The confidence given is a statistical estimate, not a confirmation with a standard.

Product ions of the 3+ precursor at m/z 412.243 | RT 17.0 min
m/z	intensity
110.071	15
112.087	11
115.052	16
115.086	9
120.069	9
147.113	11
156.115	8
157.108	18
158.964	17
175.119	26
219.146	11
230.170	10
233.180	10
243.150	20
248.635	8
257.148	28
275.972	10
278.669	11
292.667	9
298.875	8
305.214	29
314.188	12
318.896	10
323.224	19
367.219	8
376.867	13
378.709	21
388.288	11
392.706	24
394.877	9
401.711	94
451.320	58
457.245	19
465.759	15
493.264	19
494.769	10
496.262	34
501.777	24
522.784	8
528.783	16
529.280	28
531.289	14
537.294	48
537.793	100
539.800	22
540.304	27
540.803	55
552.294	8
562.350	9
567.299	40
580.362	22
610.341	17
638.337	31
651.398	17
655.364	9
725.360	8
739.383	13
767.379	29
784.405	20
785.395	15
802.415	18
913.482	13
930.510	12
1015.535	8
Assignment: RRAEAAEK(+304.21)
P(correct): 0.98
Monoisotopic mass: 1233.7114 Da | Intensity explained: 31% | Backbone bonds with an ion: 5 of 7 | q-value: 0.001 | Protein: Caldesmon (CALD1, Q05682) | Location: 611-618
What each peak is: 112.087 -> R-NH3 immonium, 157.108 -> b2^2, 248.635 -> b4-NH3^2, 257.148 -> b4^2, 292.667 -> b5^2, 305.214 -> cleaved tag, 367.219 -> b3-NH3, 392.706 -> b7^2, 451.320 -> y1, 496.262 -> b4-NH3, 562.350 -> y2-H2O, 567.299 -> b5-NH3, 580.362 -> y2, 638.337 -> b6-NH3, 651.398 -> y3, 655.364 -> b6, 767.379 -> b7-NH3, 784.405 -> b7

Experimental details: The sample comes from Homo sapiens. The digestion used trypsin. Instrument: Orbitrap Exploris 480, HCD.